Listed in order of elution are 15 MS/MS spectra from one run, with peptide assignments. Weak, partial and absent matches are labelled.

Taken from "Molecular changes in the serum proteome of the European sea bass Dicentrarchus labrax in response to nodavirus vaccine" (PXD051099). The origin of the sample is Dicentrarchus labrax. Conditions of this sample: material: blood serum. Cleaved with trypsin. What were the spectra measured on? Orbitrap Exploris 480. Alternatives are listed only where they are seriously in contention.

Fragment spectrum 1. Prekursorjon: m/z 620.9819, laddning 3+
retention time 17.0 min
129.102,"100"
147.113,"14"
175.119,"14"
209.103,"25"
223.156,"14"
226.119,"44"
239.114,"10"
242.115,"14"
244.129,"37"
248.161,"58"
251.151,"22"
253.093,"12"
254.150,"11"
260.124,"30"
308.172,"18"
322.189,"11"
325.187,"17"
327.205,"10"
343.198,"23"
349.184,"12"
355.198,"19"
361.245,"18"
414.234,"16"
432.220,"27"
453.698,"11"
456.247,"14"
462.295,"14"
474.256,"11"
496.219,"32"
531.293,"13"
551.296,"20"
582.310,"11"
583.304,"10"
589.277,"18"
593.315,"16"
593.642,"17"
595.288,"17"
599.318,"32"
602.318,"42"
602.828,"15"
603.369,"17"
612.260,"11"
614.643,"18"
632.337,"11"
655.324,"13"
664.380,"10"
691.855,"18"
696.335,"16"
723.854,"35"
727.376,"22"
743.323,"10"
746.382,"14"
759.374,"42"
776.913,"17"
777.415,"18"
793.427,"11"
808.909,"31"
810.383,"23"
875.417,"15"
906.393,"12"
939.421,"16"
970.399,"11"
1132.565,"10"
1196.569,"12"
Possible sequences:
- DKVAHLEKENTVM[+15.9949]SSR picked at isotope +1 (near certain, 99%)
Calculated mass: 1858.9207 Da | From protein: C1q domain-containing protein (LOC127369262, A0A8C4H1B5)
Ion assignments: 175.119 y1 +R | 349.184 y3 +SS | 496.219 y4 +M[+15.9949] | 595.288 y5 +V | 696.335 y6 +T | 810.383 y7 +N | 939.421 y8 +E | 1196.569 y10 +EK | 655.324 y11 2+ +L | 723.854 y12 2+ +H | 759.374 y13 2+ +A | 808.909 y14 2+ +V | 582.310 y15 3+ +K | 244.129 b2 +DK | 343.198 b3 +V | 414.234 b4 +A | 551.296 b5 +H | 664.380 b6 +L | 793.427 b7 +E | 432.220 y4-CH4SO | 531.293 y5-CH4SO | 632.337 y6-CH4SO | 746.382 y7-CH4SO | 1132.565 y10-CH4SO | 691.855 y12-CH4SO 2+ | 727.376 y13-CH4SO 2+ | 776.913 y14-CH4SO 2+ | 226.119 b2-H2O | 325.187 b3-H2O | 599.318 prec-CH4SO 3+ | 614.643 prec-H2O 3+ | 308.172 internal VAH | 322.189 internal AHL | 777.415 y14-CH4SO 2+ iso1

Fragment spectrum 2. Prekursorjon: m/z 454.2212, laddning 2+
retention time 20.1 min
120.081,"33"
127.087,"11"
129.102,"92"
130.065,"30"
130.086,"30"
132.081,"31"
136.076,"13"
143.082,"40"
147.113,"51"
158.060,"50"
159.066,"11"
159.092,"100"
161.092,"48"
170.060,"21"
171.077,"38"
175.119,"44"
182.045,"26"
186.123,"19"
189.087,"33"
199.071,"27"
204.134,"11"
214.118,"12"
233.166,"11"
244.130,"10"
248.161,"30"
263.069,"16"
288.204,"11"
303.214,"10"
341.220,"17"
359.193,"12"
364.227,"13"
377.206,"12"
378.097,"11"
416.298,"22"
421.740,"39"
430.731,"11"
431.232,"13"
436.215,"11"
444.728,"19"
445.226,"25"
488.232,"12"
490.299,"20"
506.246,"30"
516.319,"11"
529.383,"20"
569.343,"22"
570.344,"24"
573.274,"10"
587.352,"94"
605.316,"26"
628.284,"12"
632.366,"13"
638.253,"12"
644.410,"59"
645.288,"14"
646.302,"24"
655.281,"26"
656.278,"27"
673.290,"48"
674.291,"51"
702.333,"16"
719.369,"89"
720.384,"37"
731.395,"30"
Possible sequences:
- STNVEETK (near certain, 99%)
Calculated mass: 906.4294 Da | From protein: Apolipoprotein A-I (LOC127362115, A0A8P4GDQ8)
Ion assignments: 147.113 y1 +K | 248.161 y2 +T | 377.206 y3 +E | 506.246 y4 +E | 605.316 y5 +V | 189.087 b2 +ST | 129.102 y1-H2O | 130.086 y1-NH3 | 359.193 y3-H2O | 488.232 y4-H2O | 702.333 y6-NH3 | 171.077 b2-H2O | 161.092 a2

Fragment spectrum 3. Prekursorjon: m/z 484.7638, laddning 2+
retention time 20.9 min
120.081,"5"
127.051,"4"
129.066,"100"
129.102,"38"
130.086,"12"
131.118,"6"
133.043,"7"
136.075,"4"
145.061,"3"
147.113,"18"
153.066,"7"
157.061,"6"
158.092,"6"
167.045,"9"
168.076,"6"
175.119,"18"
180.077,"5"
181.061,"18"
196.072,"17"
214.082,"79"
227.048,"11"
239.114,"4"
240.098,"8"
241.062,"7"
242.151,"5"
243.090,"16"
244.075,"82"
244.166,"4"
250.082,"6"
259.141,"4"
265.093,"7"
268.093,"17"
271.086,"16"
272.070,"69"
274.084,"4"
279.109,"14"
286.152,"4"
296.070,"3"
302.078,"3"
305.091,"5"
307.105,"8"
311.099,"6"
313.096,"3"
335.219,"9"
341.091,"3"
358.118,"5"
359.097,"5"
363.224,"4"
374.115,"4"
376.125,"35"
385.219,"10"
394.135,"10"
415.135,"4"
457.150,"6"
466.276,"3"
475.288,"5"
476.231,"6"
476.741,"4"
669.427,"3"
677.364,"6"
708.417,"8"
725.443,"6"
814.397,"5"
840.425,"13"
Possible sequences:
- KYW[+15.9949]TQVK (toss-up, 40%)
- anything else (toss-up, 60%)
Ion assignments: 147.113 y1 +K | 475.288 y4 +TQV | 677.364 y5 +W[+15.9949] | 840.425 y6 +Y | 129.102 y1-H2O | 130.086 y1-NH3 | 476.231 b3-H2O | 136.075 imm Y

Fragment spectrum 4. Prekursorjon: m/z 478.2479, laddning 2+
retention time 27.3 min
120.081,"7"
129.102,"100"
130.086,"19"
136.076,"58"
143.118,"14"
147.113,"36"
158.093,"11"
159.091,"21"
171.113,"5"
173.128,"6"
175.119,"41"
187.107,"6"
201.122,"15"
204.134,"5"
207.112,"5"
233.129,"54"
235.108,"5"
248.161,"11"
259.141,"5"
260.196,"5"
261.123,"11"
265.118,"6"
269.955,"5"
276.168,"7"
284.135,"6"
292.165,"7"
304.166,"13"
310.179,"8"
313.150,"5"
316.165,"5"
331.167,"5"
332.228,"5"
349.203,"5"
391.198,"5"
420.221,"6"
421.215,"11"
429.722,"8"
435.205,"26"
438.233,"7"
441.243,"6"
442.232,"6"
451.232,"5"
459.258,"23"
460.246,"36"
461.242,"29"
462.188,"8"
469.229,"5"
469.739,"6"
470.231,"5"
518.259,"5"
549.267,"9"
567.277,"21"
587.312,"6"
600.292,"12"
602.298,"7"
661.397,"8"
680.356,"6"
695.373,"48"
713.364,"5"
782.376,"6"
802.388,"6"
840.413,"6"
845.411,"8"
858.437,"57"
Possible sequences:
- PYKEQYK (near certain, 99%)
Calculated mass: 954.4811 Da | From protein: Complement component 6, duplicate 2 (LOC127370008, A0A8C4NZE6)
Ion assignments: 147.113 y1 +K | 310.179 y2 +Y | 438.233 y3 +Q | 567.277 y4 +E | 695.373 y5 +K | 858.437 y6 +Y | 429.722 y6 2+ | 261.123 b2 +PY | 518.259 b4 +KE | 129.102 y1-H2O | 130.086 y1-NH3 | 292.165 y2-H2O | 420.221 y3-H2O | 549.267 y4-H2O | 233.129 a2 | 469.739 prec-NH3 2+ | 136.076 imm Y

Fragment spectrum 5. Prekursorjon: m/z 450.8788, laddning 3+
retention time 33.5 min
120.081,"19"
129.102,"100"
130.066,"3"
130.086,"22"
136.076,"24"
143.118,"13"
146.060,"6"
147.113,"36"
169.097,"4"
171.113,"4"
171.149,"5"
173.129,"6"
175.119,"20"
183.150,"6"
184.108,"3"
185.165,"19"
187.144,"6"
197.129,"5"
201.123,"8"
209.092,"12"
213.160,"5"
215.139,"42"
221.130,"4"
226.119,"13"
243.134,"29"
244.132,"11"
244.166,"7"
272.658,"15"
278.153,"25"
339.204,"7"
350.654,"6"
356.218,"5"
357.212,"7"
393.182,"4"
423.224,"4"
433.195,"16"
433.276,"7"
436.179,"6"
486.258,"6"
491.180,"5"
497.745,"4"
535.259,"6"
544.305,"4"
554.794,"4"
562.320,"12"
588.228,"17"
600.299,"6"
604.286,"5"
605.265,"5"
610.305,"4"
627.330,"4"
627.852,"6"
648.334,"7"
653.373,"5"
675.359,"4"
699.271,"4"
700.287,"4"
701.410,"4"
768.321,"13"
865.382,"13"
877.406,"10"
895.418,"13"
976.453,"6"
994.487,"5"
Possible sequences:
- DKLEPYT[-18.0106]EDMK (likely, 65%)
- DKLEPYTE[-18.0106]DMK (long shot, 25%)
- anything else (long shot, 10%)
The doubt is over which residue is modified.
Ion assignments for the leading candidate: 147.113 y1 +K | 278.153 y2 +M | 393.182 y3 +D | 605.265 y5 +T[-18.0106]E | 768.321 y6 +Y | 865.382 y7 +P | 433.195 y7 2+ | 244.132 b2 +DK | 357.212 b3 +L | 486.258 b4 +E | 129.102 y1-H2O | 130.086 y1-NH3 | 588.228 y5-NH3 | 226.119 b2-H2O | 339.204 b3-H2O | 491.180 internal YT[-18.0106]ED | 136.076 imm Y

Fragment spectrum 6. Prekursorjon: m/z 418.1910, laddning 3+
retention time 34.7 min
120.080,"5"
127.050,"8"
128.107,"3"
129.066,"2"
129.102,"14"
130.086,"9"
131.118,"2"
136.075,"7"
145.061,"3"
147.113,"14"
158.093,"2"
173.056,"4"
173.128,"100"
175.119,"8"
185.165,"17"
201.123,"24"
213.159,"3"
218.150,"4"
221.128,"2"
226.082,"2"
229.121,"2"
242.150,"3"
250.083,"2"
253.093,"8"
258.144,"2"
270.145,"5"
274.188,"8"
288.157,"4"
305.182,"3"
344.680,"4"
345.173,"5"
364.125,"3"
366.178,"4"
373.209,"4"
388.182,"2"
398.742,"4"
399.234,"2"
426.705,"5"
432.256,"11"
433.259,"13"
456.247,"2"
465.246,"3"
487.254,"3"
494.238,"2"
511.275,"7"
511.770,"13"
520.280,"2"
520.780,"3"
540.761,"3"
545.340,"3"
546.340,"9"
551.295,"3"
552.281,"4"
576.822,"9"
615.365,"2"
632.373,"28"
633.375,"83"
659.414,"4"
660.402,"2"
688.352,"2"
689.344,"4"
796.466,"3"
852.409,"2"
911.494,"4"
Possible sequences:
- GDDIYHYN[+0.9840]VR (likely, 75%)
- anything else (long shot, 25%)
Ion assignments: 175.119 y1 +R | 274.188 y2 +V | 552.281 y4 +YN[+0.9840] | 689.344 y5 +H | 345.173 y5 2+ | 852.409 y6 +Y | 426.705 y6 2+ | 540.761 y8 2+ +DI | 173.056 b2 +GD | 158.093 y1-NH3 | 145.061 a2 | 136.075 imm Y

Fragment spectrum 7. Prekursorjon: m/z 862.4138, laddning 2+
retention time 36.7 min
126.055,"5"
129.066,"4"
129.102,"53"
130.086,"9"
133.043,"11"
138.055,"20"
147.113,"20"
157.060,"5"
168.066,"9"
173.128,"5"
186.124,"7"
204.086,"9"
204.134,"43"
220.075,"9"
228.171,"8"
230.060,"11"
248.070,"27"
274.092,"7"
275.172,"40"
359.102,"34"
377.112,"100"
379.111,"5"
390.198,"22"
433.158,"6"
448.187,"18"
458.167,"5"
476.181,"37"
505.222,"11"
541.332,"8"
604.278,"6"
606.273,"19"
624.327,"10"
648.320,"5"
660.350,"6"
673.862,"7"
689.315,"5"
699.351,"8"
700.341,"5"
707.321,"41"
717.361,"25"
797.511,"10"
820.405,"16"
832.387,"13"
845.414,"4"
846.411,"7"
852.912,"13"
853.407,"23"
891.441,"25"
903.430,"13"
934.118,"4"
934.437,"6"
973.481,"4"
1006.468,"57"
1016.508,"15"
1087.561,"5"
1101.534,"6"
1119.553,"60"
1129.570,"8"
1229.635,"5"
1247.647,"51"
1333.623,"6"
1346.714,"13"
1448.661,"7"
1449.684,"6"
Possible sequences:
- C[+57.0215]SEVKIDAITTDDAGK picked at isotope +1 (near certain, 99%)
Calculated mass: 1721.8142 Da
Ion assignments: 147.113 y1 +K | 204.134 y2 +G | 275.172 y3 +A | 390.198 y4 +D | 505.222 y5 +D | 606.273 y6 +T | 707.321 y7 +T | 820.405 y8 +I | 891.441 y9 +A | 1006.468 y10 +D | 1119.553 y11 +I | 1247.647 y12 +K | 624.327 y12 2+ | 1346.714 y13 +V | 673.862 y13 2+ | 248.070 b2 +C[+57.0215]S | 377.112 b3 +E | 476.181 b4 +V | 604.278 b5 +K | 717.361 b6 +I | 832.387 b7 +D | 903.430 b8 +A | 1016.508 b9 +I | 1333.623 b12 +TTD | 1448.661 b13 +D | 129.102 y1-H2O | 130.086 y1-NH3 | 186.124 y2-H2O | 689.315 y7-H2O | 1101.534 y11-H2O | 1229.635 y12-H2O | 230.060 b2-H2O | 359.102 b3-H2O | 458.167 b4-H2O | 699.351 b6-H2O | 133.043 a1 | 220.075 a2 | 448.187 a4 | 852.912 prec-H2O 2+ | 853.407 prec-NH3 2+ | 129.066 internal AG | 228.171 internal VK | 433.158 internal TTDD

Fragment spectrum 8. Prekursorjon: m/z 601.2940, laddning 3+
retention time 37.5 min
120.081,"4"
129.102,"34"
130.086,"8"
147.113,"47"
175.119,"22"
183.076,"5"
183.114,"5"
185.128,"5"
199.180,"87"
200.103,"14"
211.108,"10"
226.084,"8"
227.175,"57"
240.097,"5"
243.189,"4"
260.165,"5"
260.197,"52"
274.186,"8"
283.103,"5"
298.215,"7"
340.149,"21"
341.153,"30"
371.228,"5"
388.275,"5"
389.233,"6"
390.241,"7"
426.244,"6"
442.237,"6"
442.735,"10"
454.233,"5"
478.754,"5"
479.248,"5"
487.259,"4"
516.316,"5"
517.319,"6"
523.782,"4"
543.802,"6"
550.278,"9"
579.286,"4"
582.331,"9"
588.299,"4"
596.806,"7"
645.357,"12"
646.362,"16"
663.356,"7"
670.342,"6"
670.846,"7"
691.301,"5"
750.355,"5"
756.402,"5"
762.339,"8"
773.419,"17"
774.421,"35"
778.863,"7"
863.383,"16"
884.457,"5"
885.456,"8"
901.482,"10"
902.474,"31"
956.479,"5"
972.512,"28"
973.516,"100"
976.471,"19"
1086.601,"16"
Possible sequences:
- KNGC[+57.0215]FEQSGKLFNNR picked at isotope +3 (toss-up, 45%)
- KN[+0.9840]GC[+57.0215]FEQSGKLFNNR picked at isotope +2 (long shot, 35%)
- anything else (long shot, 20%)
The 1 Da shift has two readings: isotope or deamidation.
From protein: Alpha-2-macroglobulin (LOC127362163, A0A8P4KEH9)
Ion assignments for the leading candidate: 175.119 y1 +R | 550.278 y4 +FNN | 663.356 y5 +L | 596.806 y10 2+ | 670.342 y11 2+ +F | 750.355 y12 2+ +C[+57.0215] | 778.863 y13 2+ +G | 774.421 y6-NH3 | 588.299 y10-NH3 2+ | 120.081 imm F | 670.846 y11 2+ iso1

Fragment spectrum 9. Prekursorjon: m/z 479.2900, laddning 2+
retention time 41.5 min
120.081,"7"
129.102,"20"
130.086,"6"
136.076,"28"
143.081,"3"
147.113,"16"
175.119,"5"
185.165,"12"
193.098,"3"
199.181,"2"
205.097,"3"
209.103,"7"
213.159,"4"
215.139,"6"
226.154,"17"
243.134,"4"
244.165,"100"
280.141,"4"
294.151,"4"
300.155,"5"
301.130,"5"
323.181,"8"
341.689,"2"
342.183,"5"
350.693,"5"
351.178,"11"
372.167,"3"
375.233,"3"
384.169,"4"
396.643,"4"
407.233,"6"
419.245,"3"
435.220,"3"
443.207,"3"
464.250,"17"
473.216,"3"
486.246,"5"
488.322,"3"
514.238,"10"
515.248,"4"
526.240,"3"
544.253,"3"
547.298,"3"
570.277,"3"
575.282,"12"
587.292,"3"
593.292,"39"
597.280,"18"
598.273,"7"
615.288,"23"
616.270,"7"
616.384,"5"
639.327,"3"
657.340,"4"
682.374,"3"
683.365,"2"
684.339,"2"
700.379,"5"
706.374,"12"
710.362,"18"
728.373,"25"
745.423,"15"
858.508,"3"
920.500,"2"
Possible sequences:
- VLEQLTVR (very likely, 85%)
- anything else (long shot, 15%)
Calculated mass: 956.5655 Da | From protein: C1q domain-containing protein (LOC127368403, A0A8C4E9R9)
Ion assignments: 175.119 y1 +R | 375.233 y3 +TV | 488.322 y4 +L | 616.384 y5 +Q | 745.423 y6 +E | 858.508 y7 +L | 213.159 b2 +VL | 185.165 a2

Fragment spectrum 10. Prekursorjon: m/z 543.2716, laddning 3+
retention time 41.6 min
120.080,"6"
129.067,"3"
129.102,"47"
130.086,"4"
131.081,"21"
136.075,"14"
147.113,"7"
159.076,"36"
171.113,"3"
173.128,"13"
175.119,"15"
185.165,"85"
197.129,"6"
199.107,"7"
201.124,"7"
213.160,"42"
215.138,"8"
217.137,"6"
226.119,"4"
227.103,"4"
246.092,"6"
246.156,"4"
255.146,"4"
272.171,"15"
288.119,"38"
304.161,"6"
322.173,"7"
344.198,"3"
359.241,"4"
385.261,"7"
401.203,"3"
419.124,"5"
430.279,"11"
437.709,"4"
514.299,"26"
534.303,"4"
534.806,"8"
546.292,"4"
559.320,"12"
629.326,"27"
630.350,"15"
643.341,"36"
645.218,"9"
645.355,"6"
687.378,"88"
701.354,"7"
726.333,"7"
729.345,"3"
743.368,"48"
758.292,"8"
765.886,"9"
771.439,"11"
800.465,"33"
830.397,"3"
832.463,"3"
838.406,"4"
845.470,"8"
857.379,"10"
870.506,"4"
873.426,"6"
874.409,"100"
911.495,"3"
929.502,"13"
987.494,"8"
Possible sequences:
- PEC[+57.0215]EELVKPLEER (very likely, 90%)
Calculated mass: 1626.7923 Da | From protein: Apolipoprotein M (A0A8P4KDX2)
Ion assignments: 175.119 y1 +R | 304.161 y2 +E | 546.292 y4 +LE | 643.341 y5 +P | 322.173 y5 2+ | 771.439 y6 +K | 870.506 y7 +V | 701.354 y11 2+ | 765.886 y12 2+ +E | 227.103 b2 +PE | 645.218 b5 +C[+57.0215]EE | 758.292 b6 +L | 857.379 b7 +V | 199.107 a2

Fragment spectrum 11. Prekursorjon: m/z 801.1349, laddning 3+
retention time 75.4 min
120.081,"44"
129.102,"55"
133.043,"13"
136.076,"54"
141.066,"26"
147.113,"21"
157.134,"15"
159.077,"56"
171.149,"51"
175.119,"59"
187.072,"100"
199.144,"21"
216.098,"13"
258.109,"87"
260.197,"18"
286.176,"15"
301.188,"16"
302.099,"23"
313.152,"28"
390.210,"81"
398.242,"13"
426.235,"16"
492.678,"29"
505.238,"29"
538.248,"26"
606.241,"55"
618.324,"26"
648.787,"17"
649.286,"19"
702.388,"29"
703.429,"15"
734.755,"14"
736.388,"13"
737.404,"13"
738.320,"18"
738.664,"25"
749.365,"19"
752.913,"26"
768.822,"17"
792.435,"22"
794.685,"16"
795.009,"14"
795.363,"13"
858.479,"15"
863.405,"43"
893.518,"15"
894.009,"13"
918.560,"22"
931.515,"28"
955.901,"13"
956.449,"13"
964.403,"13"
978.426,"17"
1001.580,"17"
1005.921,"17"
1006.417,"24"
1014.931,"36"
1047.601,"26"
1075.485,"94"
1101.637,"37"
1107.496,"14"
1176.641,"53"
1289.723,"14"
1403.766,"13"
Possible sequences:
- VVSLDTKLRPASQLYNIIEIK picked at isotope +1 (likely, 70%)
- anything else (long shot, 30%)
Ion assignments: 147.113 y1 +K | 260.197 y2 +I | 1001.580 y17 2+ | 1101.637 y19 2+ +SL | 734.755 y19 3+ | 199.144 b2 +VV | 286.176 b3 +S | 129.102 y1-H2O | 171.149 a2 | 136.076 imm Y

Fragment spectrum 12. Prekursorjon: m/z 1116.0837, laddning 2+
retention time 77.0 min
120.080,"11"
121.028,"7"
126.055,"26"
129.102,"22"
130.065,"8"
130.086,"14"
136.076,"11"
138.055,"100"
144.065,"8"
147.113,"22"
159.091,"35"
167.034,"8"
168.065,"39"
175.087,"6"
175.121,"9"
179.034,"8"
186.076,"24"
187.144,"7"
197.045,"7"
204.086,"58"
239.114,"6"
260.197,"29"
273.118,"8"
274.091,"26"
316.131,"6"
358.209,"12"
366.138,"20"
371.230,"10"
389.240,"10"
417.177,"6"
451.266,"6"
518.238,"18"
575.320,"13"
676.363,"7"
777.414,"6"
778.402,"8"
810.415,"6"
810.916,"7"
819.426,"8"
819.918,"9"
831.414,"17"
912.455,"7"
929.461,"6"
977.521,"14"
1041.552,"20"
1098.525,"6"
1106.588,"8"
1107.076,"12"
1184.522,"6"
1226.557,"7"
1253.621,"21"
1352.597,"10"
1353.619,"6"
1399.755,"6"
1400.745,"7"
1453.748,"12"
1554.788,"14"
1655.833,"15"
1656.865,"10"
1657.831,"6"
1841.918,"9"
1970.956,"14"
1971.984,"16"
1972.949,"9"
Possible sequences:
- SGQMSAIRPLPDSLTTWEIK picked at isotope +1 (near certain, 99%)
Calculated mass: 2229.1464 Da
Ion assignments: 147.113 y1 +K | 260.197 y2 +I | 389.240 y3 +E | 575.320 y4 +W | 676.363 y5 +T | 777.414 y6 +T | 977.521 y8 +SL | 1399.755 y12 | 273.118 b3 +SGQ | 831.414 b8 | 1041.552 b10 +PL | 1253.621 b12 +PD | 1453.748 b14 +SL | 1554.788 b15 +T | 1655.833 b16 +T | 1841.918 b17 +W | 1970.956 b18 +E | 129.102 y1-H2O | 130.086 y1-NH3 | 371.230 y3-H2O | 819.426 b16-H2O 2+ | 819.918 b16-NH3 2+ | 912.455 b17-H2O 2+ | 1106.588 prec-H2O 2+ | 1107.076 prec-NH3 2+ | 417.177 internal TWE | 159.091 imm W

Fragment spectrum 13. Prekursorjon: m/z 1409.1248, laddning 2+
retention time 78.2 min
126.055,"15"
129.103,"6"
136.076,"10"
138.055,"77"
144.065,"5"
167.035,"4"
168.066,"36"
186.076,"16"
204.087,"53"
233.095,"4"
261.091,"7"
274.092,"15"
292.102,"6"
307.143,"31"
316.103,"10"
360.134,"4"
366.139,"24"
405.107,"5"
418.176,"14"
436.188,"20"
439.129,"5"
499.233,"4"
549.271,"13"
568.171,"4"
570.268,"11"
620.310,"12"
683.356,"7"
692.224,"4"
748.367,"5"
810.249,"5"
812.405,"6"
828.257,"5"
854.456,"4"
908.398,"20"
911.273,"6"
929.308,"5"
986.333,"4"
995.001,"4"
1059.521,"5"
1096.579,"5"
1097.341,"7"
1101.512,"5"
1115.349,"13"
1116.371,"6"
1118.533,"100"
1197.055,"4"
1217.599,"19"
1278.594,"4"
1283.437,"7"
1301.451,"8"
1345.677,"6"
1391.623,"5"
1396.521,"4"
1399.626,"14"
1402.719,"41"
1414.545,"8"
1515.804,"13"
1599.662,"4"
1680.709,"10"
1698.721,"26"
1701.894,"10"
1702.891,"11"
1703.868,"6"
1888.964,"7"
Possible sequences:
- EMYC[+57.0215]DETGEWIGKVPIC[+57.0215]QAIEC[+57.0215]K picked at isotope +1 (near certain, 99%)
Calculated mass: 2815.2325 Da | From protein: Sushi domain-containing protein (A0A8C4NNZ1)
Ion assignments: 307.143 y2 +C[+57.0215]K | 436.188 y3 +E | 549.271 y4 +I | 620.310 y5 +A | 748.367 y6 +Q | 908.398 y7 +C[+57.0215] | 1118.533 y9 +PI | 1217.599 y10 +V | 1402.719 y12 +GK | 1515.804 y13 +I | 1701.894 y14 +W | 995.001 y17 2+ +TGE | 1059.521 y18 2+ +E | 1197.055 y20 2+ +C[+57.0215]D | 1278.594 y21 2+ +Y | 261.091 b2 +EM | 828.257 b6 | 929.308 b7 +T | 986.333 b8 +G | 1301.451 b10 +EW | 1414.545 b11 +I | 1599.662 b13 +GK | 1698.721 b14 +V | 129.103 y1-H2O | 418.176 y3-H2O | 1101.512 y9-NH3 | 810.249 b6-H2O | 1097.341 b9-H2O | 1283.437 b10-H2O | 1396.521 b11-H2O | 1680.709 b14-H2O | 233.095 a2 | 1399.626 prec-H2O 2+ | 360.134 internal C[+57.0215]QA | 405.107 internal C[+57.0215]DE | 439.129 internal YC[+57.0215]D | 499.233 internal PIC[+57.0215]Q | 568.171 internal YC[+57.0215]DE | 570.268 internal PIC[+57.0215]QA | 683.356 internal PIC[+57.0215]QAI | 136.076 imm Y | 1702.891 y14 iso1

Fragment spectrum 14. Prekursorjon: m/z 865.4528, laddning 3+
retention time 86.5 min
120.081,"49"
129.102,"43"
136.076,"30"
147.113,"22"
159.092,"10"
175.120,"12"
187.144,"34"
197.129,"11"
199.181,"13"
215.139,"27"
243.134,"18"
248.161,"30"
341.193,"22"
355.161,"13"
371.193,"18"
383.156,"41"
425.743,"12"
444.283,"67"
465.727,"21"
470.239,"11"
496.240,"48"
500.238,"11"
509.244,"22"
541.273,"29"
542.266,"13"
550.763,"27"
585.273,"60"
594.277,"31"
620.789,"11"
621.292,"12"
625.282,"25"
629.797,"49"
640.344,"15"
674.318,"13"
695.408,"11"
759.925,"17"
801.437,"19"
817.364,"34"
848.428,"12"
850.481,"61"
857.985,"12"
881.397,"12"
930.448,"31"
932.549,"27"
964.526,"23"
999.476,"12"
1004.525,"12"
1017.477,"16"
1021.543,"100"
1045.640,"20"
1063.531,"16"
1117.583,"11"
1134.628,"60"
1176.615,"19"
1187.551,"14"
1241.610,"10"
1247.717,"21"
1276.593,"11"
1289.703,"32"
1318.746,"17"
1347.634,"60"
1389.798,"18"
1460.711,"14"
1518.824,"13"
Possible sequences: no confident match

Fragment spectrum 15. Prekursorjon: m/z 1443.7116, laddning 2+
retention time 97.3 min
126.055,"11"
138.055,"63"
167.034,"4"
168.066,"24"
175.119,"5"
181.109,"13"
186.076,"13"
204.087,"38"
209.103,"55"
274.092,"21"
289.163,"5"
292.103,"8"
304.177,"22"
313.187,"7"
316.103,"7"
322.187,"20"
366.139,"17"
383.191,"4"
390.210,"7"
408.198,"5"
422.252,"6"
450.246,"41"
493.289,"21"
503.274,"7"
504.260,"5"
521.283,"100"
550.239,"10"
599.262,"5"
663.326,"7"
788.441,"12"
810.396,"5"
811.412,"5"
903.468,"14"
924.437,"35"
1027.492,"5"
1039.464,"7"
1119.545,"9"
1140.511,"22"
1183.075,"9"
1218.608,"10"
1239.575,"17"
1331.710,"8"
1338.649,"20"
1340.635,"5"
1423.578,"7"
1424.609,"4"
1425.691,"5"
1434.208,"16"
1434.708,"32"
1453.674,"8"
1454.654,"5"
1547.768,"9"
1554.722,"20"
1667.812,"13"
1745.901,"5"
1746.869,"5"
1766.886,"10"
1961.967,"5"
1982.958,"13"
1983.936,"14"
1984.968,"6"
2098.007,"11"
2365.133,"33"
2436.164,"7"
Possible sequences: no reliable match